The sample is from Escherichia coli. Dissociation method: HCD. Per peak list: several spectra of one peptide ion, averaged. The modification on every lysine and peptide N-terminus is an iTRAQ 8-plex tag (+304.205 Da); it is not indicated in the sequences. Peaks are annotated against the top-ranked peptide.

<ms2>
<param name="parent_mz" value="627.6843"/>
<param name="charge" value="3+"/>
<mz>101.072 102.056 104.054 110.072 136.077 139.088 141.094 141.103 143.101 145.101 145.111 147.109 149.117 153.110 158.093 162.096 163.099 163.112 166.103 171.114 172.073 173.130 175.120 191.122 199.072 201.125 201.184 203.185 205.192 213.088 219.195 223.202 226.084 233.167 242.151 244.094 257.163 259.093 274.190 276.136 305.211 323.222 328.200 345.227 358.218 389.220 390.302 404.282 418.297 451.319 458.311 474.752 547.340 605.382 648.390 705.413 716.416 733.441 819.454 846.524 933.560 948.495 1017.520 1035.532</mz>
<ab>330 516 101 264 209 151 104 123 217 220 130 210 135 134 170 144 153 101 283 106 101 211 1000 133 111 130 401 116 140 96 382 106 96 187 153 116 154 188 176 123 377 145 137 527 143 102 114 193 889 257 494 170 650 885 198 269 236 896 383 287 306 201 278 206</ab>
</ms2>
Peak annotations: [(175.12, "y1+ +R"), (274.19, "y2+ +V"), (345.23, "y3+ +A"), (458.31, "y4+ +I"), (605.38, "y5+ +F"), (733.44, "y6+ +Q"), (846.52, "y7+ +L"), (933.56, "y8+ +S"), (418.30, "b1+ +L"), (547.34, "b2+ +E"), (648.39, "b3+ +T"), (705.41, "b4+ +G"), (819.45, "b5+ +N"), (948.50, "b6+ +E"), (1035.53, "b7+ +S"), (158.09, "y1-NH3+"), (257.16, "y2-NH3+"), (328.20, "y3-NH3+"), (716.42, "y6-NH3+"), (1017.52, "b7-H2O+"), (390.30, "a1+"), (171.11, "internal-AV"), (172.07, "internal-GN"), (173.13, "internal-SL-CO"), (201.13, "internal-SL"), (226.08, "internal-NE-H2O"), (242.15, "internal-LQ"), (244.09, "internal-NE"), (276.14, "internal-QF"), (389.22, "internal-LQF"), (101.07, "imm Q"), (102.06, "imm E"), (305.21, "intact tag")]
Rank 1: LETGNESLQFIAVR
Match probability: 99%
Formula: C76[13C]7H137N22[15N]O26; Monoisotopic mass: 1880.0310 Da; Cleavages seen: 13 of 13; From protein: NH(3)-dependent NAD(+) synthetase (nadE, P18843); Species: Escherichia coli